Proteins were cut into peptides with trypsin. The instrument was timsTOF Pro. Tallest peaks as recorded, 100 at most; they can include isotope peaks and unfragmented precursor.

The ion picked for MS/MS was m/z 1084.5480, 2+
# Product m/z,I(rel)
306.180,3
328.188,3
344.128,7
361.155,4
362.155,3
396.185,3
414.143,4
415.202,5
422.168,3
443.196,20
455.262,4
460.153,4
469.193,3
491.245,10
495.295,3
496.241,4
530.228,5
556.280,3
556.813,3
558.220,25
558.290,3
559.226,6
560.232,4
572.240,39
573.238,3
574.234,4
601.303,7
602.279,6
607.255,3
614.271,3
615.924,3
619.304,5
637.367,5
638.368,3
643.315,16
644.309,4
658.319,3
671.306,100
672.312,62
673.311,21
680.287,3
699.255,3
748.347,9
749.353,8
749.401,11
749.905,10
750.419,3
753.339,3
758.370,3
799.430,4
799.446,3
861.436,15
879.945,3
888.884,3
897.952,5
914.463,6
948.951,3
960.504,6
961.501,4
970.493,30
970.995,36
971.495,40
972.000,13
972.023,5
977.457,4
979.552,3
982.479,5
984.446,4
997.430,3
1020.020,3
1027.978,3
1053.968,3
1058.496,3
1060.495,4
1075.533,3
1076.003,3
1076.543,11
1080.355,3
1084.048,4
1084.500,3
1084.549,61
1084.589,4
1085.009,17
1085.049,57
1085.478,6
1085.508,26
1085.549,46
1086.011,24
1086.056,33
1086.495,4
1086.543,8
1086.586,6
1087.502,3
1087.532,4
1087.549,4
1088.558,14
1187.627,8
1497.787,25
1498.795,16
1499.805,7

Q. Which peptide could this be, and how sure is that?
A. IDPDMVPNVVQVLEQSQEK
Confidence: 99%

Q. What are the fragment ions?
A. y4 491.245 | y5 619.304 | y6 748.347 | y7 861.436 | y8 960.504 | y9 1088.558 | y10 1187.627 | y13 1497.787 | y13^2 749.401 | y17^2 970.493 | b5 572.240 | b6 671.306 | y5-18 601.303 | y5-17 602.279 | a6 643.315 | precursor-18^2 1075.533 | precursor^2 1084.549 | int PDM 344.128 | int PDMV 443.196 | int PNVVQV 637.367 | int PNVVQV M+1 638.368 | b6 M+1 672.312 | b6 M+2 673.311 | y6 M+1 749.353 | y13^2 M+1 749.905 | y8 M+1 961.501 | y17^2 M+1 970.995 | y17^2 M+2 971.495 | y17^2 M+3 972.000 | precursor^2 M+1 1085.049 | precursor^2 M+2 1085.549 | precursor^2 M+3 1086.056 | y13 M+1 1498.795 | y13 M+2 1499.805

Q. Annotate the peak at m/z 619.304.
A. Peak m/z 619.304 -> y5: the last 5 residues (QSQEK), charge 1+.